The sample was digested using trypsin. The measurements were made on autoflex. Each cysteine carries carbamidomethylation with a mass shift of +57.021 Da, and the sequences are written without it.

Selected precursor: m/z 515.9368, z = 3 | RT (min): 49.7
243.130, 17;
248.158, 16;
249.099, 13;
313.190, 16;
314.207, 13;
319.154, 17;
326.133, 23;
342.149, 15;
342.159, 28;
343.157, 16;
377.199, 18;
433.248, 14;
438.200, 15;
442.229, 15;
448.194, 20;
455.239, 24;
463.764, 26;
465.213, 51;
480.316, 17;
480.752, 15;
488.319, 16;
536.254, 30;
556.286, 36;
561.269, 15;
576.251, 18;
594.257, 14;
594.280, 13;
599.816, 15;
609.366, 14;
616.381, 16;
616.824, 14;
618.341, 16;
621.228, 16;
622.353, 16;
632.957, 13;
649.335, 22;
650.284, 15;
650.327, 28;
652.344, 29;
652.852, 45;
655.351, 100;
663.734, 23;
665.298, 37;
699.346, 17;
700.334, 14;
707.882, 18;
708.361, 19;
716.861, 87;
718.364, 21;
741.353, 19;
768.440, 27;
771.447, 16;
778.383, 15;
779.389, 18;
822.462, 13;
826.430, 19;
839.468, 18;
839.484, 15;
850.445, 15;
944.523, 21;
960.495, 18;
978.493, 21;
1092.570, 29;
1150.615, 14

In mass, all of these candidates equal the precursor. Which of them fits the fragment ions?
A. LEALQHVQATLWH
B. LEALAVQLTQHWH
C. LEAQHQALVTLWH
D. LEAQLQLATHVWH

Answer C: LEAQHQALVTLWH. The matched b and y ions number 7 for A, 5 for B, 12 for C and 6 for D.

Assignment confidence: 99%
Annotated peaks:
  243.130 b2
  314.207 int(LVT)
  342.159 y2
  442.229 b4
  455.239 y3
  556.286 y4
  561.269 b5-H2O
  616.824 y10 2+
  652.344 y11 2+
  655.351 y5
  708.361 y12-NH3 2+
  716.861 y12 2+
  768.440 y6
  778.383 b7
  839.484 y7